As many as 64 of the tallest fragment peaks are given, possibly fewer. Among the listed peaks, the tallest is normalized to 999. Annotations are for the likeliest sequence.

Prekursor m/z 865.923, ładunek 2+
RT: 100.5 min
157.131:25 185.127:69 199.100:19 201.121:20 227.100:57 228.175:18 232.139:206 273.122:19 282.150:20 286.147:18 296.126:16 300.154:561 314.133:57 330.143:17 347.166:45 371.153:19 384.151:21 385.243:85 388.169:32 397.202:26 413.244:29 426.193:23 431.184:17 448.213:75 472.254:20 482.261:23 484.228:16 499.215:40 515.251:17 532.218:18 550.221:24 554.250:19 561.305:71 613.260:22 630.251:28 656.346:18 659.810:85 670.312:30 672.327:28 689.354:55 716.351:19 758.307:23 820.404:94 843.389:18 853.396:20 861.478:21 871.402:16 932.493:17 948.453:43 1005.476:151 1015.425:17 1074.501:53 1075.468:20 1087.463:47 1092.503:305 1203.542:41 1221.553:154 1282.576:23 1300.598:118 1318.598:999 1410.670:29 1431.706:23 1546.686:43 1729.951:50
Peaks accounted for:
157.131	a(2)
185.127	b(2)
227.100	PE internal
232.139	y(2)
282.150	b(3)-H2O
296.126	PES-H2O internal
300.154	b(3)
314.133	PES internal
330.143	y(3)-NH3
347.166	y(3)
371.153	PESG internal
385.243	a(4)
413.244	b(4)
431.184	y(4)-NH3
448.213	y(4)
499.215	PESGQ internal
561.305	y(5)
630.251	PESGQM internal
659.810	y(12) 2+
672.327	y(6)-NH3
689.354	y(6)
716.351	y(13) 2+
820.404	y(7)
948.453	y(8)
1005.476	y(9)
1074.501	y(10)-H2O
1075.468	y(10)-NH3
1092.503	y(10)
1203.542	y(11)-H2O
1221.553	y(11)
1300.598	y(12)-H2O
1318.598	y(12)
1431.706	y(13)
1546.686	y(14)
Best match: LADLPESGQMQLTDGR, high
PTMs: none
Elemental formula: C71H119N21O27S
Theoretical neutral mass: 1729.8305 Da
Cleavages seen: 13 of 15
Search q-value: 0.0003
Observed mass: 1729.831 Da

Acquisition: Native proteomes of marine sediment microbial communities from sites along a latitudinal temperature gradient were analysed by shotgun proteomics. The study asks whether enzyme thermal adaptation to habitat temperature (mean annual temperature and variability) explains microbiome thermal plasticity. Protease: trypsin. Spectra were acquired on TripleTOF 5600.